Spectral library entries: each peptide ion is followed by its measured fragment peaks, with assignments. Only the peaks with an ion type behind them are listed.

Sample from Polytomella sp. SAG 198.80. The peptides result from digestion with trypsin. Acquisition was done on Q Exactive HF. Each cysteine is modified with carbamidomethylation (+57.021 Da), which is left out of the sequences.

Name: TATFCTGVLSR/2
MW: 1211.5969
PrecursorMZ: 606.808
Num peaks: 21
120.081 3 imm F
133.043 1 imm C(cam)
145.097 4 a2
158.092 1 y1-NH3
173.092 5 b2
175.119 5 y1
221.128 7 internal-TF-CO
249.123 1 internal-TF
256.129 5 b3-H2O
258.145 1 internal-TGV
274.138 2 b3
280.112 5 internal-FC-CO
308.106 3 internal-FC
358.211 1 y3-NH3
418.174 2 internal-CTGV
470.241 2 y8++
531.325 20 y5
632.373 42 y6
792.402 100 y7
939.471 72 y8
1040.520 69 y9
Est. probability: 0.99